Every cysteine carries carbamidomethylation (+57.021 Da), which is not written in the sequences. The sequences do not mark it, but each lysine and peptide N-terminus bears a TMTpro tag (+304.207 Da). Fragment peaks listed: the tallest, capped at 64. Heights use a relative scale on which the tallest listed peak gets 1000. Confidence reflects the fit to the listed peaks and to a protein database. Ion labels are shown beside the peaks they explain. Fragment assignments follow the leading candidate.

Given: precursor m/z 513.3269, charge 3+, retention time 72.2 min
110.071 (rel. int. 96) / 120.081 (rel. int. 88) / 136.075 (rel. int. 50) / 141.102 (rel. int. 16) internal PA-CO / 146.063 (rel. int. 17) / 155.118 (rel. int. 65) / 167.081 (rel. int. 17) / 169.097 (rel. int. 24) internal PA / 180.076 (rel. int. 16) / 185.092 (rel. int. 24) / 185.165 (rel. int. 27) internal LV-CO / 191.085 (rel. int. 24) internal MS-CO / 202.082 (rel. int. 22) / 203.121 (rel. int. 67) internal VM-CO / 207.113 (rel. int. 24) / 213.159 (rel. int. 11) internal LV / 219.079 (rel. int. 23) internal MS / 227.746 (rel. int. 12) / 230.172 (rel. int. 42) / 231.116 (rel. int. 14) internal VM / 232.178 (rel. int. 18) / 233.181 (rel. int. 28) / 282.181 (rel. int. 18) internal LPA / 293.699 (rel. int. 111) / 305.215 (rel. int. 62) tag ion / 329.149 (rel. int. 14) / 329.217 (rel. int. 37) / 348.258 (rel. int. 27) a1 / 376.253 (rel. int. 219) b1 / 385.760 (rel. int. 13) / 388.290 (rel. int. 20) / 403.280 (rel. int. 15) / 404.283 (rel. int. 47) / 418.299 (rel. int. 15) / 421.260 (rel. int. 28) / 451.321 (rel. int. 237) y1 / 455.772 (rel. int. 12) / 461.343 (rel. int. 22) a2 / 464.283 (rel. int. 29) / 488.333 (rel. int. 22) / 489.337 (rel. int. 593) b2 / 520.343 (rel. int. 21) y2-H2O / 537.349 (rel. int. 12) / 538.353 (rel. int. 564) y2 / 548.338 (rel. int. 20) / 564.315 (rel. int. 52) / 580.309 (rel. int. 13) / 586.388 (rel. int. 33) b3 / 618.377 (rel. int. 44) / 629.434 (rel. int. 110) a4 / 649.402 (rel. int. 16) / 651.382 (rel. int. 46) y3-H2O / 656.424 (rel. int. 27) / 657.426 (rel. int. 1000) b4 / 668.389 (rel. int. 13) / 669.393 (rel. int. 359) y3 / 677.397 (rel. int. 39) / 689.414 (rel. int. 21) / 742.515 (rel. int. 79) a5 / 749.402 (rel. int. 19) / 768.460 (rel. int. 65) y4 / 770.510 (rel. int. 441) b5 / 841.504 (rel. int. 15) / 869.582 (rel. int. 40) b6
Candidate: ALPALVMSK
Reliability: firm, 99%
Modifications: only the fixed ones | Mass error: +2.0 ppm | Intensity explained: 78% | Cleavages seen: 8 of 8 | Protein's organism: Homo sapiens | Measured neutral mass: 1536.959 Da | Stretches of unproven order: none

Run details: The biological source of the sample is Homo sapiens. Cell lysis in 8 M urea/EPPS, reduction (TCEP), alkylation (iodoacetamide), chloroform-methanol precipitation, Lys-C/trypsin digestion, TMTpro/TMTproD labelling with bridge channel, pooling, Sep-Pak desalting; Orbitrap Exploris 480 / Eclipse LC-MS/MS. Recorded for this sample: material: cells. Proteolytic enzyme: trypsin. MS2 fragmentation method: HCD.